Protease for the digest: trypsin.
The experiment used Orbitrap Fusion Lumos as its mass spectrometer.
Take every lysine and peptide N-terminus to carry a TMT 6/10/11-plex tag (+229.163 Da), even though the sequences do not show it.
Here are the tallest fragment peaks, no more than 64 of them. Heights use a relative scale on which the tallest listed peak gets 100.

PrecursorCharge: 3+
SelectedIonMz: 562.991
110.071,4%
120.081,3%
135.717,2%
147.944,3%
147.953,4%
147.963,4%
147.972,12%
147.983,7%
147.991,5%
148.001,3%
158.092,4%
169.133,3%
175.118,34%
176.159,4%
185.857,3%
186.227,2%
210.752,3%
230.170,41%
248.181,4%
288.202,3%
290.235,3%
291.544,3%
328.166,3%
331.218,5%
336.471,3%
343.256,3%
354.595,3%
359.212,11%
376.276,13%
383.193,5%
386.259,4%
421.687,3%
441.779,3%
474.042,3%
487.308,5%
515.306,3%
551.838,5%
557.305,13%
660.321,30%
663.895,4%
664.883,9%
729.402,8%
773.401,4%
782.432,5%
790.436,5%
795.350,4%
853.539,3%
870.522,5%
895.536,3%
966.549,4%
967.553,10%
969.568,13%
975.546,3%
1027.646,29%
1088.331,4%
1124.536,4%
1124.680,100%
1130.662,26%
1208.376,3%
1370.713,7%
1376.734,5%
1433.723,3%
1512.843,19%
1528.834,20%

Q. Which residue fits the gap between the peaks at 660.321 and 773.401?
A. A difference of 113.080 is observed; it matches leucine or isoleucine (L/I), residue mass 113.084.

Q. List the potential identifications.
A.
- EWDLKPVADR - 98%

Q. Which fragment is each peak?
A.
- 175.118: y1 +R
- 557.305: y5
- 1027.646: y7 +LK
- 664.883: y9^2 +WD
- 359.212: b1 +E
- 660.321: b3 +WD
- 773.401: b4 +L
- 1130.662: b5 +K
- 663.895: b7^2 +PV
- 1512.843: b9 +AD
- 158.092: y1-NH3
- 331.218: a1
- 383.193: internal PVAD
- 230.170: whole tag

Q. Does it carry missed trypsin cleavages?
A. No site was missed.

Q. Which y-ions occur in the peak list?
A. y1, y5, y7 and y9.

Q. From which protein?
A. Multifunctional fusion protein (ALDH4A1, A0A8C0N6F0), residues 116 to 125 (not unique: other genes encoding it, 1).